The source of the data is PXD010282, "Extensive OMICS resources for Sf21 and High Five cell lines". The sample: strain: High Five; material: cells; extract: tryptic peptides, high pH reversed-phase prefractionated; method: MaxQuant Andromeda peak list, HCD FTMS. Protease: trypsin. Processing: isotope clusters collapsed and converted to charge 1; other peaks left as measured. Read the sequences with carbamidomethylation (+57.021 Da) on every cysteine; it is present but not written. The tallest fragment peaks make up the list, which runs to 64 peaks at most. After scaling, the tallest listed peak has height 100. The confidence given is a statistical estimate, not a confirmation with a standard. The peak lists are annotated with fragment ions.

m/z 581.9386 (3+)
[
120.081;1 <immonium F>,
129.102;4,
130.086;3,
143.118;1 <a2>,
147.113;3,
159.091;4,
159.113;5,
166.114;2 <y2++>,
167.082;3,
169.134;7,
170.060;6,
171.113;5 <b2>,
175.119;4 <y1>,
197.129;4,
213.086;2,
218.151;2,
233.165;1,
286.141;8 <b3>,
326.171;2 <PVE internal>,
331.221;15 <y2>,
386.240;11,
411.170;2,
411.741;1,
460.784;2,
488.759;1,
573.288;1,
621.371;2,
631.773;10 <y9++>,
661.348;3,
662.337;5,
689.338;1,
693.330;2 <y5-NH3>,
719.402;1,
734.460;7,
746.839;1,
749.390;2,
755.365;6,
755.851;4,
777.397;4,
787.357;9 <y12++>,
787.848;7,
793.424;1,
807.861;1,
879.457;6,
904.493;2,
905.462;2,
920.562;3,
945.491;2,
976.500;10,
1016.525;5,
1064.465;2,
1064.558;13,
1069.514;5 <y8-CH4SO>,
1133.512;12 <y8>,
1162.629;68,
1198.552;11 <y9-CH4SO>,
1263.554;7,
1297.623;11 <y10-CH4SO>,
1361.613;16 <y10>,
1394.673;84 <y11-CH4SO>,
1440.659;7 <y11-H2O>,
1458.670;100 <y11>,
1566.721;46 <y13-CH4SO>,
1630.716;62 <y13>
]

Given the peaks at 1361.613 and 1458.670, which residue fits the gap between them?
They sit 97.057 apart, and that matches proline (P) (residue mass 97.053).

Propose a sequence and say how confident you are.
IGDPVEFEM[+15.9949]TYDRR
Confidence: 99%

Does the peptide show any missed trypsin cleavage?
Number missed: 1, directly after R13.

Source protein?
Cold shock domain-containing protein E1 isoform X1 (LOC118261807, A0A9R0E6D1, Spodoptera frugiperda), residues 139 to 152; number of other genes with the same peptide: 2.